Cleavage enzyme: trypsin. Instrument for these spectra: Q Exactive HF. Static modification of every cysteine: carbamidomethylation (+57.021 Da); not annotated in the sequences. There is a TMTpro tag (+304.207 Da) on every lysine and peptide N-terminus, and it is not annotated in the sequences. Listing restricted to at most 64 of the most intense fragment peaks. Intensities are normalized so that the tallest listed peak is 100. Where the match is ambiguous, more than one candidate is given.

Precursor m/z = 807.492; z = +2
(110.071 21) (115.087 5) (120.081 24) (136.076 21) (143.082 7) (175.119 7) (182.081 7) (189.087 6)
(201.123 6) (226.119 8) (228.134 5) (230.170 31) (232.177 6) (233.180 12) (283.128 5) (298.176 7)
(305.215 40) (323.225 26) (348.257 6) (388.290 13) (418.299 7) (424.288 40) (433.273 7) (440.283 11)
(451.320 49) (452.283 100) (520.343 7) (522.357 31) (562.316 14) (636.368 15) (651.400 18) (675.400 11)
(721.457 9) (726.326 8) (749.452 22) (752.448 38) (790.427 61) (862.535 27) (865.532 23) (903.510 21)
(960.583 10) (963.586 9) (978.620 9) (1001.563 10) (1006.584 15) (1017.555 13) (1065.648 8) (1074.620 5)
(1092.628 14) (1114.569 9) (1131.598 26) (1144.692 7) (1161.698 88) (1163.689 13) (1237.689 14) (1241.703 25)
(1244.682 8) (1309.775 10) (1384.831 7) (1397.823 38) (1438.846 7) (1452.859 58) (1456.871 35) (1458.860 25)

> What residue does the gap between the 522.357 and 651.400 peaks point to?
The spacing comes out at 129.043. That corresponds to glutamate (E), residue mass 129.043.

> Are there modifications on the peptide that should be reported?
No modifications to list.

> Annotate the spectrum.
- F immonium, 120.081
- int. PSL, 298.176
- intact tag, 305.215
- a1, 424.288
- y5++, 433.273
- y1, 451.320
- b1, 452.283
- y2, 522.357
- b3, 636.368
- y3, 651.400
- a4, 721.457
- b4, 749.452
- y4, 752.448
- b5, 862.535
- y5, 865.532
- b6, 963.586
- y6, 978.620
- y7, 1065.648
- b7-H2O, 1074.620
- b7, 1092.628
- y8-H2O, 1144.692

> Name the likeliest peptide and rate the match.
FPSLLTEAK, probability 0.99

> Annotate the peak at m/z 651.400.
m/z 651.400 corresponds to y3, i.e. the last 3 residues (EAK), charge 1+.

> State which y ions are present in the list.
y1, y2, y3, y4, y5, y6 and y7.

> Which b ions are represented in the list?
b1, b3, b4, b5, b6 and b7.